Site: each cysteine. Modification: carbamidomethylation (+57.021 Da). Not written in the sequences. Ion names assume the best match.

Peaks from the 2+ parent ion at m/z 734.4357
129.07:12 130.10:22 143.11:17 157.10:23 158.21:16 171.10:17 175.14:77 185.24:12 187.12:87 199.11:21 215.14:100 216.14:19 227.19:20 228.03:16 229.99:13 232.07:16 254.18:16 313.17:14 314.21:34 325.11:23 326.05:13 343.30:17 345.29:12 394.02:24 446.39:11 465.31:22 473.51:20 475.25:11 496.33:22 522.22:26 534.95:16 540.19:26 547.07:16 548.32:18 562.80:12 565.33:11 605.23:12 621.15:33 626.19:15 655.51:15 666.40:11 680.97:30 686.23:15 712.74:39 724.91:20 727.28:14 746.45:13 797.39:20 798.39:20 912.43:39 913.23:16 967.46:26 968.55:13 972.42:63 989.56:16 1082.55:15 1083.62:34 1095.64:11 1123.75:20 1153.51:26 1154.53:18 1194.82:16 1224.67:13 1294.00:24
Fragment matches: 157.10: y1-H2O, 175.14: y1, 199.11: a2, 227.19: b2, 496.33: b4, 621.15: y11++, 967.46: b9, 968.55: b9 isotope, 972.42: y9, 1095.64: b10, 1194.82: b11, 1224.67: y11-NH3
Peptide call: ILLRPSGTEQVVR
Estimated probability: 0.99
PTMs: none
Formula: C64H114N20O19
Calculated monoisotopic mass: 1466.8569 Da
Cleavages seen: 6 of 12
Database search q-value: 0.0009
Organism: Mycolicibacterium smegmatis
Order not shown by the fragments: L3-R4, P5-E9

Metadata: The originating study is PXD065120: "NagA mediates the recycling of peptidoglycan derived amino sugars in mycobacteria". Organism of origin: Mycolicibacterium smegmatis. Cleavage enzyme: trypsin. Instrument = Orbitrap Fusion. Expect fragment mass errors of up to 0.5 m/z.